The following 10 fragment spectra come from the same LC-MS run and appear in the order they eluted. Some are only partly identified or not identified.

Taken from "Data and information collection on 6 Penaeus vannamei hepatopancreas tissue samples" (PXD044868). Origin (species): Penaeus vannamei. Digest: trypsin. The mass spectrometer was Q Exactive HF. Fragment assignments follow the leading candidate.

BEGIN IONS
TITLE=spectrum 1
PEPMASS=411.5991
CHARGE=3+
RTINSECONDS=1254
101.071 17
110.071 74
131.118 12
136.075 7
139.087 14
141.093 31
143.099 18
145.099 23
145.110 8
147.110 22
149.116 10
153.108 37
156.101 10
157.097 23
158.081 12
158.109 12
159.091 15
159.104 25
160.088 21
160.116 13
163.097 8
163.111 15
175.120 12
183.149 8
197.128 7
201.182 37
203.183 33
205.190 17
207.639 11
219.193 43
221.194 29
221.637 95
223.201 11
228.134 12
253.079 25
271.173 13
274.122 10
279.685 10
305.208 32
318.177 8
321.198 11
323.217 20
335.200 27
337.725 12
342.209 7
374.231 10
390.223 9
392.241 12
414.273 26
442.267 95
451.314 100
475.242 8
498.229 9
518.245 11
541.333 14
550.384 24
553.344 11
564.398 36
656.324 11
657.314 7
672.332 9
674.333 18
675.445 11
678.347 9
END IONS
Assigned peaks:
- y1, 451.314
- b5, 442.267
- y2, 564.398
- a5, 414.273
Likeliest peptide: ALGLSLNLK(+304.21)
P(correct): 40%
Close rivals: none
Measured neutral mass: 1231.775 Da

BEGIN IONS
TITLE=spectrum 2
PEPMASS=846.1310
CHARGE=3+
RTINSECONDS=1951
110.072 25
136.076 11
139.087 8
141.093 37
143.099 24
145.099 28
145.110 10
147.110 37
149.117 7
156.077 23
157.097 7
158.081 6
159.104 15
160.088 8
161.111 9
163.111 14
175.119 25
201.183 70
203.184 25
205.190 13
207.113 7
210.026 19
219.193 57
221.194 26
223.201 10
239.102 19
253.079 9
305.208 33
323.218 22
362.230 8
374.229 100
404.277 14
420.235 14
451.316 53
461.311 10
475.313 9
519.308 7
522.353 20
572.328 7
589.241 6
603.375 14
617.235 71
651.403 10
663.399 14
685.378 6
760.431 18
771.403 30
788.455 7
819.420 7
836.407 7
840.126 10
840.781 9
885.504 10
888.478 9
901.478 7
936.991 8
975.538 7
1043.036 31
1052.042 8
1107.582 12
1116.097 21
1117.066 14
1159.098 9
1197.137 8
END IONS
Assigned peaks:
- y1, 451.316
- b16++, 1043.036
- b11++, 771.403
- b4, 760.431
- y3, 663.399
- b1, 461.311
- precursor-NH3+++, 840.126
- y13++, 888.478
- b14++, 936.991
- b7++, 572.328
- b13++, 901.478
- b9++, 685.378
Likeliest peptide: (+304.21)-RPSDNLRPEGDFIAPDK(+304.21) as its M+1 isotope
P(correct): 99%
Close rivals: none
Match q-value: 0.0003
Source protein: Titin (C7M84_010820, A0A3R7NZ48)
Measured neutral mass: 2535.371 Da (M+1 peak)

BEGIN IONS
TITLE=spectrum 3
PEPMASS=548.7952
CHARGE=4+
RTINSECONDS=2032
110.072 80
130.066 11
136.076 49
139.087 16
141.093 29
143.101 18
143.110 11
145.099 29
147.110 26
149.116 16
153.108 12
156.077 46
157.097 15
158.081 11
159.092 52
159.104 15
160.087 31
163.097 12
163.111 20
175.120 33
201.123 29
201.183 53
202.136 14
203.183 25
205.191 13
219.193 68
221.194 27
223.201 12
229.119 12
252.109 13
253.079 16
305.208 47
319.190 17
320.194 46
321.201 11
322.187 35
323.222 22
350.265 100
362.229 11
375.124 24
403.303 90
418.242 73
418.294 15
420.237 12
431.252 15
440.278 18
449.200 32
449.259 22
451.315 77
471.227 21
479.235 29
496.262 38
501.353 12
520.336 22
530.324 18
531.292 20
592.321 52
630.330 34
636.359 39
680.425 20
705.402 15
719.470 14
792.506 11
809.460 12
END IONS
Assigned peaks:
- immonium H, 110.072
- y1, 451.315
- b5, 592.321
- y9++, 630.330
- b4, 479.235
- y4, 680.425
- b6, 705.402
- b2, 252.109
- y5, 809.460
Likeliest peptide: HNLNLIIDPDTHEASAK(+304.21)
P(correct): 99%
Close rivals: none
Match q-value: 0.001
Source protein: Beta-1,3-glucan-binding protein (C7M84_006714, A0A3R7PKG4)
Measured neutral mass: 2191.152 Da

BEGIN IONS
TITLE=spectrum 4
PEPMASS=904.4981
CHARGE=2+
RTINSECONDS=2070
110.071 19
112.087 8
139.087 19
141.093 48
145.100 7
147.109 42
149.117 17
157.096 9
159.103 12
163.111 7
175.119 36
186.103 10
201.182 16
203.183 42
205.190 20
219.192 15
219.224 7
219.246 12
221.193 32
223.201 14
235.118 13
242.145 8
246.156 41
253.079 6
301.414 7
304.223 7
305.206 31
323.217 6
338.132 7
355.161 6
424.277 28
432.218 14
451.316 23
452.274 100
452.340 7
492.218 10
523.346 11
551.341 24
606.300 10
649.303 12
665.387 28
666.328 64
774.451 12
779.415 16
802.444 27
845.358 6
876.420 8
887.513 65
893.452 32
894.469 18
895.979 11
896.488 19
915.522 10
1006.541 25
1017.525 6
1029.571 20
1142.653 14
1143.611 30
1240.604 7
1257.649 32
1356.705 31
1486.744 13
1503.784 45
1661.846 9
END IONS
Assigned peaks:
- b1, 452.274
- y6, 666.328
- y2, 246.156
- y1, 175.119
- y11, 1257.649
- y8, 893.452
- y12, 1356.705
- y10, 1143.611
- b3, 665.387
- a1, 424.277
- b4, 802.444
- y9, 1006.541
- b2, 551.341
- b6, 1029.571
- immonium H, 110.071
- precursor-NH3++ iso1, 896.488
- y7, 779.415
- b7, 1142.653
- y4, 432.218
- internal PH, 235.118
- a4, 774.451
- y6-NH3, 649.303
- a2, 523.346
- precursor-NH3++, 895.979
- b5, 915.522
- internal PHGEA, 492.218
- y8-NH3, 876.420
- immonium R-NH3, 112.087
- y11-NH3, 1240.604
Likeliest peptide: (+304.21)-FVNHLNLPHGEAR
P(correct): 99%
Close rivals: none
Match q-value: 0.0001
Measured neutral mass: 1806.982 Da

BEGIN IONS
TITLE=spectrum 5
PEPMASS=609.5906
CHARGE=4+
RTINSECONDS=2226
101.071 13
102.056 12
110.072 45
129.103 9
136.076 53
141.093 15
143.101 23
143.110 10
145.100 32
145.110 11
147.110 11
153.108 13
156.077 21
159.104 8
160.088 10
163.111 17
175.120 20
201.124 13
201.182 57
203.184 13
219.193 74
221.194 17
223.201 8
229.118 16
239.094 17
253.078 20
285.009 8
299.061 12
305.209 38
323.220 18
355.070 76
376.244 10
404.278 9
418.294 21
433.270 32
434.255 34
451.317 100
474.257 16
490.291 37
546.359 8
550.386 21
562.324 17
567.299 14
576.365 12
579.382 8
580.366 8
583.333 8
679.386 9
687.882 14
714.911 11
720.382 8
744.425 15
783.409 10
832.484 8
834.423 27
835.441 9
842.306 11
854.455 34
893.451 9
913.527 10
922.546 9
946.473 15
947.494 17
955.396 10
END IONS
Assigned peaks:
- y1, 451.317
- immonium H, 110.072
- b1, 434.255
- b5, 834.423
- y2, 550.386
- b6, 947.494
- y11++, 744.425
- y10++, 687.882
- immonium Q, 101.071
- immonium E, 102.056
- y6, 922.546
- b14++, 893.451
- b4, 720.382
Likeliest peptide: (+304.21)-EQTGNLLSIDHSEGVVK(+304.21) as its M+1 isotope
P(correct): 99%
Close rivals: none
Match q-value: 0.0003
Source protein: Transcription elongation factor SPT5 (C7M84_000879, A0A423TV89)
Measured neutral mass: 2434.333 Da (M+1 peak)

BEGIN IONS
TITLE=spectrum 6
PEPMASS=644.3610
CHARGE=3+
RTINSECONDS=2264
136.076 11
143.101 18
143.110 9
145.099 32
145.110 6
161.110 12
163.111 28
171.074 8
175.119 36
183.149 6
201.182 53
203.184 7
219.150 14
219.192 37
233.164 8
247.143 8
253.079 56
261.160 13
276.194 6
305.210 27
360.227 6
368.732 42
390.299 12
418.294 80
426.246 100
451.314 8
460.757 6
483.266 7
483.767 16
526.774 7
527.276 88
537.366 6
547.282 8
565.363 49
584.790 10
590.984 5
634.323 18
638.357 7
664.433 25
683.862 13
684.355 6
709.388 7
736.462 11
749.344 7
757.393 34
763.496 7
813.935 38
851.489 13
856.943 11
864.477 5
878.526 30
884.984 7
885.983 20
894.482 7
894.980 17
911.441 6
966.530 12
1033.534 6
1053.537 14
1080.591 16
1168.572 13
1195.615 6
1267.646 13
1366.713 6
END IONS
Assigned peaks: no ion series assigned
Likeliest peptide: unidentified
Measured neutral mass: 1930.061 Da

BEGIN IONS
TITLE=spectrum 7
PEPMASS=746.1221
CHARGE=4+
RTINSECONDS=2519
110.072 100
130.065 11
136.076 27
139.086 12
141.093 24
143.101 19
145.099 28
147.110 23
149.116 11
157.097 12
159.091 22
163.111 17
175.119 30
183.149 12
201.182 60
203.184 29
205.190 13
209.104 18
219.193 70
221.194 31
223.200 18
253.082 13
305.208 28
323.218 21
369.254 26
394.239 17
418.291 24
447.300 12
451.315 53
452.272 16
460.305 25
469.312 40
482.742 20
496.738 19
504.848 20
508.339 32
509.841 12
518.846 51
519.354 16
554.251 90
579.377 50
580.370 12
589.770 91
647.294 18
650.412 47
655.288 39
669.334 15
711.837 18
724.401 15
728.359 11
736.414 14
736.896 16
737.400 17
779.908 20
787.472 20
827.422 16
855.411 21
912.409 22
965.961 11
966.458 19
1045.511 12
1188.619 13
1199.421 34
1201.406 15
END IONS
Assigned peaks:
- immonium H, 110.072
- b7++, 589.770
- b6++, 554.251
- y1, 451.315
- y3, 579.377
- y4, 650.412
- b8++, 655.288
- y2, 508.339
- immonium W, 159.091
- b13++, 912.409
- b4, 855.411
- y5, 787.472
- y13++, 779.908
- b5++, 496.738
- internal AH, 209.104
- b9++, 711.837
- y5++, 394.239
- b3, 669.334
- internal GV, 157.097
Likeliest peptide: (+304.21)-FC(+57.02)GWHDAMLSEQGVAEAHAAGK(+304.21) as its M+1 isotope
P(correct): 99%
Close rivals: none
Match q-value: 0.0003
Source protein: Phosphoglycerate mutase (C7M84_013057, A0A3R7LY50)
Measured neutral mass: 2980.459 Da (M+1 peak)

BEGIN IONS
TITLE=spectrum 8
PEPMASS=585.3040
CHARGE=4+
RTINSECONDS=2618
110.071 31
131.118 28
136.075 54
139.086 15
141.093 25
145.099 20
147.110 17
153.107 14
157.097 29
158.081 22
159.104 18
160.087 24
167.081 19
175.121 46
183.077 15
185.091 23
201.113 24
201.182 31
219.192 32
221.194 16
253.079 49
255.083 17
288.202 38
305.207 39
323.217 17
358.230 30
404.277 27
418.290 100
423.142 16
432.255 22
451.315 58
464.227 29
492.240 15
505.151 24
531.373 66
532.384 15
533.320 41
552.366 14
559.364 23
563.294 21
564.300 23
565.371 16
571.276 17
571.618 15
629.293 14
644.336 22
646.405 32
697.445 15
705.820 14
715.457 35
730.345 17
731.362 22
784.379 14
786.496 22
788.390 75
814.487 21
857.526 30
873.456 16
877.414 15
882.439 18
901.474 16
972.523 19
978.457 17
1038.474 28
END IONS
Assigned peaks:
- b1, 418.290
- b2, 531.373
- immonium Y, 136.075
- y1, 175.121
- b4, 715.457
- immonium H, 110.071
- y8, 978.457
- y9++, 571.276
- y6, 730.345
- b4-H2O, 697.445
- y4, 492.240
- y7, 877.414
- y5, 629.293
- y12++, 705.820
Likeliest peptide: (+304.21)-ILPSVNPDGYTFTHTSER
P(correct): 99%
Close rivals: none
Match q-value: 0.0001
Source protein: Carboxypeptidase A2-like (C7M84_015306, A0A423U9K3)
Measured neutral mass: 2337.187 Da

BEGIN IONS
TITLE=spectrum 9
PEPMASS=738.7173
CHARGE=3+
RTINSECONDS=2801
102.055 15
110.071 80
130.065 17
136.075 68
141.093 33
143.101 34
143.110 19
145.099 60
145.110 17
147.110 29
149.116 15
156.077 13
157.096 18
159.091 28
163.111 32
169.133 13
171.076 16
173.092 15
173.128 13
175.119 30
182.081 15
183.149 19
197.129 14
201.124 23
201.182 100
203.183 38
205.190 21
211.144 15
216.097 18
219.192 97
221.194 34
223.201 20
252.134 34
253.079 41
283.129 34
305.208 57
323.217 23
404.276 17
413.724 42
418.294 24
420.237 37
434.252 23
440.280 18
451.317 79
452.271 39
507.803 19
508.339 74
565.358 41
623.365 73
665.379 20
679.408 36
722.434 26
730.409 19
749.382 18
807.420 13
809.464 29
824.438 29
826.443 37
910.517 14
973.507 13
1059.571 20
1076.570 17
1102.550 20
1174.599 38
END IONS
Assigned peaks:
- y1, 451.317
- y2, 508.339
- y3, 623.365
- b2, 565.358
- b4, 826.443
- b3, 679.408
- y5, 809.464
- y4, 722.434
- b6, 1102.550
- immonium E, 102.055
- y6, 910.517
- b5, 973.507
Likeliest peptide: (+304.21)-FLNM(+15.99)FESNTSVDGK(+304.21) as its M+1 isotope
P(correct): 95%
Close rivals: none
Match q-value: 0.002
Source protein: Crustacean calcium-binding protein 23 (C7M84_003730, A0A3R7QTG8)
Measured neutral mass: 2213.130 Da (M+1 peak)

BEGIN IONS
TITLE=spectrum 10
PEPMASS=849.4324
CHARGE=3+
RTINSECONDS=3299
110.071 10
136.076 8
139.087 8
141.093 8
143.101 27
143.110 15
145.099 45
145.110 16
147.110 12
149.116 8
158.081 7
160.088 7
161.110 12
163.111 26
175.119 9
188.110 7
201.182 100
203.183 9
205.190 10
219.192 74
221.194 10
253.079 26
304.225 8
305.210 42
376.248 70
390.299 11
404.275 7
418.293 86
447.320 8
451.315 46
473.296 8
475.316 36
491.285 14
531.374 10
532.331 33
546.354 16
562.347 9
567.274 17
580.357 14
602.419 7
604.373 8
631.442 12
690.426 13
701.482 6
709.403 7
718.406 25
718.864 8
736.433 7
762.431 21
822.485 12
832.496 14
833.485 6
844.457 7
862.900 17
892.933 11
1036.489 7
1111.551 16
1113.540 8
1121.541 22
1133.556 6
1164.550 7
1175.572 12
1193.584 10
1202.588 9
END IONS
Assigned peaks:
- b1, 376.248
- y1, 451.315
- tag ion, 305.210
- b2, 475.316
- b5, 762.431
- b3, 546.354
- y2, 580.357
- y4, 822.485
- y12++, 892.933
- y2-H2O, 562.347
- a2, 447.320
- y15++, 1036.489
- y3, 709.403
- b8, 1133.556
Likeliest peptide: (+304.21)-AVATDFSDFLSEDLEEK(+304.21) with a sodium ion in place of a proton (+21.982 Da) (unlocalised)
P(correct): 90%
Close rivals: none
Source protein: procollagen-proline 4-dioxygenase (C7M84_002584, A0A3R7PVX0)
Measured neutral mass: 2545.275 Da